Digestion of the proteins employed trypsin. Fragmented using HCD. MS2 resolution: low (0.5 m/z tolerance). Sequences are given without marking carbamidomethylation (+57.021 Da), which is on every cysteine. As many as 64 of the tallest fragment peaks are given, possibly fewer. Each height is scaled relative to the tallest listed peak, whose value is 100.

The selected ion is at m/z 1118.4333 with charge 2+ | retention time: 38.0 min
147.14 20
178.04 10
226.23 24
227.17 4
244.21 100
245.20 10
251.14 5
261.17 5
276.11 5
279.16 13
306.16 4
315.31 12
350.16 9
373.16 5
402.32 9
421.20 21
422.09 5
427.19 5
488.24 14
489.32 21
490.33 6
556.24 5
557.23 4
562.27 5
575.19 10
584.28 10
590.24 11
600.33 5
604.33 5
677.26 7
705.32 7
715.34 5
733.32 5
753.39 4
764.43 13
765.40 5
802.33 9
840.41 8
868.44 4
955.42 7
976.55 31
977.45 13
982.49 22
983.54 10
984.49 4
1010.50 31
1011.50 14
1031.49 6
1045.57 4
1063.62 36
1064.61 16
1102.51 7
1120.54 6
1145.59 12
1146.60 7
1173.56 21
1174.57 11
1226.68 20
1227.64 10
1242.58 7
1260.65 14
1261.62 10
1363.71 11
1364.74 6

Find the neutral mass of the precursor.
First m/z − 1.00728, then × 2: 2234.852 Da.

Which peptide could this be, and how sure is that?
1. AAYDYCEHYSPDCDSSAPK (very strong, 99%)

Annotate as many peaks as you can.
244.21 (y2+) | 1063.62 (y10+) | 976.55 (y9+) | 1010.50 (b8+) | 226.23 (y2-H2O+) | 982.49 (a8+) | 489.32 (y5+) | 1173.56 (b9+) | 421.20 (b4+) | 147.14 (y1+) | 1226.68 (y11+) | 1064.61 (y10+ iso1) | 1260.65 (b10+) | 1011.50 (b8+ iso1) | 977.45 (y9+ iso1) | 764.43 (y7+) | 315.31 (y3+) | 1145.59 (a9+) | 1174.57 (b9+ iso1) | 1363.71 (y12+) | 584.28 (b5+) | 1227.64 (y11+ iso1) | 1261.62 (b10+ iso1) | 402.32 (y4+) | 1242.58 (b10-H2O+) | 490.33 (y5+ iso1) | 1364.74 (y12+ iso1) | 604.33 (y6+) | 422.09 (b4+ iso1) | 765.40 (y7+ iso1) | 556.24 (a5+) | 306.16 (b3+)

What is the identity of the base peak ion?
The peak at m/z 244.21 belongs to y2+, i.e. the last 2 residues (PK), charge 1+.